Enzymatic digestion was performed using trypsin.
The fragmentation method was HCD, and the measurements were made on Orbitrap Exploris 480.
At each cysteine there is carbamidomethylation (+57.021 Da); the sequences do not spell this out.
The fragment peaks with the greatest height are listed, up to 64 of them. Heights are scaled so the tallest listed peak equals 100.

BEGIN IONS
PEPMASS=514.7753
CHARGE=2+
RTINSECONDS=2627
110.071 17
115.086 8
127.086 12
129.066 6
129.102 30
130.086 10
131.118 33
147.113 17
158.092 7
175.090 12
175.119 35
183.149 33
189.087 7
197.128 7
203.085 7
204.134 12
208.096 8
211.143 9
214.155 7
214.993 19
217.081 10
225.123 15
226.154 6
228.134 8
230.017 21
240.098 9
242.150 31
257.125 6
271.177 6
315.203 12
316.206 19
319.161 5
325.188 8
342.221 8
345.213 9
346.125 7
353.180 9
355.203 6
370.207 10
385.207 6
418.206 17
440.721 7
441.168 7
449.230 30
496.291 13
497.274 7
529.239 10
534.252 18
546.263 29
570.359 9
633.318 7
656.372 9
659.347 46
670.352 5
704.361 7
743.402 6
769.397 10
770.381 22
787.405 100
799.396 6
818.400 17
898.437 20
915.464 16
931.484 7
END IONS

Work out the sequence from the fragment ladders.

The 2+ precursor at m/z 514.7753 corresponds to a neutral mass of 1027.536 Da.

In the y series, reading runs from the C-terminus and begins at water plus a proton (19.018):
y1 175.119: +156.101 = R
y3 418.206: +243.087 = maybe D + Q, or E + N, or G + W; order not shown
y4 546.263: +128.057 = Q
y5 659.347: +113.084 = L/I
y6 787.405: +128.058 = Q
y7 915.464: +128.059 = Q
Final y -> MH+: 113.08 = L/I

b ladder as read from the N-terminus, with a proton (1.007) as the base:
b2 242.150: +241.143 = maybe L/I + Q; order not shown
b3 370.207: +128.057 = Q

Partial sequence: LQQLQ<gap 243.087>R. Read L as L or I.

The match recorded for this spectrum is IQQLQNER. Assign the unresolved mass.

- NE: calculated 243.086, observed 243.087
Peptide mass: 1027.541 Da (calculated).

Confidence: 99%
Fragment annotation: 175.119 is y1+; 418.206 is y3+; 546.263 is y4+; 659.347 is y5+; 787.405 is y6+; 915.464 is y7+; 242.150 is b2+; 370.207 is b3+; 158.092 is y1-NH3+; 529.239 is y4-NH3+; 769.397 is y6-H2O+; 770.381 is y6-NH3+; 898.437 is y7-NH3+; 449.230 is y7-H2O++; 225.123 is b2-NH3+; 353.180 is b3-NH3+; 214.155 is a2+; 257.125 is internal-QQ